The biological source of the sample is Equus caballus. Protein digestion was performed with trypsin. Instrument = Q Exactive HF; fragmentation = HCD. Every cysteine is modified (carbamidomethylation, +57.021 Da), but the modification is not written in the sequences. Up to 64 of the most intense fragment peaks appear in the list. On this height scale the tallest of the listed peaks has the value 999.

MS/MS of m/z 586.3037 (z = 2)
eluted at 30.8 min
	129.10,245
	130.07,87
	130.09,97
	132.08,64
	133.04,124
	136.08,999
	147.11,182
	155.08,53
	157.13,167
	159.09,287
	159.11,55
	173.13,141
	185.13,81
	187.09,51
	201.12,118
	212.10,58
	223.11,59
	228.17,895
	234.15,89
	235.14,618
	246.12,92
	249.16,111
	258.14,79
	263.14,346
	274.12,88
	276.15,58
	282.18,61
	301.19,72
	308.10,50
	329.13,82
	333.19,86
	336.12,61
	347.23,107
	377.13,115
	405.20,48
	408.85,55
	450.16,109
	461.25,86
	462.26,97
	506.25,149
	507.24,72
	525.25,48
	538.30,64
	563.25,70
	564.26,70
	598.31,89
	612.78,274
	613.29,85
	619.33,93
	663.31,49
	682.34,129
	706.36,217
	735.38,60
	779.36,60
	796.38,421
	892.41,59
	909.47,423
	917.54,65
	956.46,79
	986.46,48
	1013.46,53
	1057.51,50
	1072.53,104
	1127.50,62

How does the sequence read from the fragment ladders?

The precursor, m/z 586.3037 with charge state 2+, has neutral mass 1170.593 Da.

y ions: C-terminus first, starting mass water plus a proton (19.018):
y1 147.11: +128.09 = K
y2 234.15: +87.04 = S
y3 347.23: +113.08 = L/I
y4 462.26: +115.03 = D
y6 682.34: +220.08 = maybe G + Y; order not shown
y7 796.38: +114.04 = N
y8 909.47: +113.09 = L/I
y9 1072.53: +163.06 = Y
Last y ion to whole peptide (MH+): 99.07 = V

These steps get as far as VYLN[220.08]DLSK, leaving the gaps open. I and L are not distinguished.

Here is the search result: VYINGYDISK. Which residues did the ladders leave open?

220.08 Da is GY, whose residues add up to 220.085.
Its calculated mass is 1170.592 Da, and the precursor gives 1170.593.

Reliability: near certain, 99%
Labelled peaks: 129.10 is y(1)-H2O, 130.09 is y(1)-NH3, 136.08 is Y immonium, 147.11 is y(1), 173.13 is int IS-CO, 201.12 is int IS, 234.15 is y(2), 235.14 is a(2), 263.14 is b(2), 336.12 is int GYD, 347.23 is y(3), 450.16 is int NGYD, 462.26 is y(4), 682.34 is y(6), 779.36 is y(7)-NH3, 796.38 is y(7), 909.47 is y(8), 1072.53 is y(9)